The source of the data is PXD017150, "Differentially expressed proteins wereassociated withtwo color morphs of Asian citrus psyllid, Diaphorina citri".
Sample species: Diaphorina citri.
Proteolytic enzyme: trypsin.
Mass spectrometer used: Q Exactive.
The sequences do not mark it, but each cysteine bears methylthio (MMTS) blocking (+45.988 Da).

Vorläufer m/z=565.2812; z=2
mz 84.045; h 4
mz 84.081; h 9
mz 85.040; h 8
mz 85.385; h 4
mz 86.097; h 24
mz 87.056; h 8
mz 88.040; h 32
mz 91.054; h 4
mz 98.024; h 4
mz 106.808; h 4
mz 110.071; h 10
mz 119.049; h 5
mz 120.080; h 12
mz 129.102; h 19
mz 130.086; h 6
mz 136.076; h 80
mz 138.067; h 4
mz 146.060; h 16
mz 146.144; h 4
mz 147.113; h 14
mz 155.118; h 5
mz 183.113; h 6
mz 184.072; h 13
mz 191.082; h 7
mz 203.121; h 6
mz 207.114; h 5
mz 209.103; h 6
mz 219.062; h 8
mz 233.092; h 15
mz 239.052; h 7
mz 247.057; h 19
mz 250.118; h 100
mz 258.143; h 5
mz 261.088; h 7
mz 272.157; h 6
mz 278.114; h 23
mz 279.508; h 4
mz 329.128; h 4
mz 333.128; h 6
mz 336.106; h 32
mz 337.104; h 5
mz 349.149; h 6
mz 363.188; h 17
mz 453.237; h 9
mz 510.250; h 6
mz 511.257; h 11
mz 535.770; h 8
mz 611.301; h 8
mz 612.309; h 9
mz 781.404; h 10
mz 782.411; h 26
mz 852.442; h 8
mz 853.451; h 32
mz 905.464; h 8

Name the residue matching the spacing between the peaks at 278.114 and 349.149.
A difference of 71.035 is observed; it matches alanine (A), residue mass 71.037.

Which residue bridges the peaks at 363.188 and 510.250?
With a residue mass of 147.068, phenylalanine (F) matches the gap of 147.062.

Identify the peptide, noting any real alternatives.
NYAGLTFSEK
Estimated probability: 0.99

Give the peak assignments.
m/z 84.05: immonium E-H2O
m/z 84.08: immonium K-NH3
m/z 86.10: immonium L/I
m/z 87.06: a1
m/z 120.08: immonium F
m/z 129.10: y1-H2O
m/z 130.09: y1-NH3
m/z 136.08: immonium Y
m/z 147.11: y1
m/z 250.12: a2
m/z 258.14: y2-H2O
m/z 261.09: b2-NH3
m/z 272.16: int GLT
m/z 278.11: b2
m/z 349.15: b3
m/z 363.19: y3
m/z 510.25: y4
m/z 611.30: y5
m/z 781.40: y7
m/z 852.44: y8

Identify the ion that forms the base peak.
Peak at m/z 250.118, assigned a2: the first 2 residues (NY), charge 1+, minus CO.

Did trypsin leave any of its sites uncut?
No, none.

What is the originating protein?
Voltage-dependent anion-selective channel-like (LOC103520845, A0A1S4EPN2), residues 65 to 74 (shared; other genes: 1).

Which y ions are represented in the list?
y1, y3, y4, y5, y7 and y8.